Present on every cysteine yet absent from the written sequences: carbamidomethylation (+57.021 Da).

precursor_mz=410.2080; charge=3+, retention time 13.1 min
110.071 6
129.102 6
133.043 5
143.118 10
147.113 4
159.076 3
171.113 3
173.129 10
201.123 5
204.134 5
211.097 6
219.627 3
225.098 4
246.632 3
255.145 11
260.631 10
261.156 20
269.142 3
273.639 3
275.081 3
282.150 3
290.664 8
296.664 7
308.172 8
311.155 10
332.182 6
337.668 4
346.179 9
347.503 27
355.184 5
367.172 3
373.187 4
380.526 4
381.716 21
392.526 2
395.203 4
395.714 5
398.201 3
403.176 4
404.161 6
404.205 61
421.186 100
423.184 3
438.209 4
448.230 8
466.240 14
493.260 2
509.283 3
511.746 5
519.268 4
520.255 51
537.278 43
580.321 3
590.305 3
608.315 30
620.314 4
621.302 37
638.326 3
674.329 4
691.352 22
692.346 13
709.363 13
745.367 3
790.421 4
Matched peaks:
147.113	y1 +K
204.134	y2 +G
261.156	y3 +G
421.186	y4 +C
211.097	y4^2+
520.255	y5 +V
260.631	y5^2+
621.302	y6 +T
311.155	y6^2+
171.113	b2 +AV
308.172	b3 +H
395.203	b4 +S
466.240	b5 +A
537.278	b6 +A
269.142	b6^2+
608.315	b7 +A
709.363	b8 +T
355.184	b8^2+
129.102	y1-H2O
403.176	y4-H2O
404.161	y4-NH3
674.329	y7-H2O
337.668	y7-H2O^2+
745.367	y8-H2O
373.187	y8-H2O^2+
448.230	b5-H2O
519.268	b6-H2O
590.305	b7-H2O
691.352	b8-H2O
346.179	b8-H2O^2+
790.421	b9-H2O
395.714	b9-H2O^2+
143.118	a2
509.283	a6
580.321	a7
404.205	precursor-H2O^3+
159.076	SA internal
173.129	TV-CO internal
201.123	TV internal
225.098	HS internal
275.081	CGG internal
367.172	HSAA internal
110.071	H immonium
133.043	C(cam) immonium
Candidate: AVHSAAATVCGGK [99%]
Theoretical neutral mass: 1227.6030 Da
Precursor error: -0.7 ppm
Intensity explained: 81%
Neutral mass: 1227.602 Da
Order not fixed by the main ion series: A1-V2

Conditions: Sample conditions: run type: standard. Acquired with HCD fragmentation. The sample consists of synthetic peptides.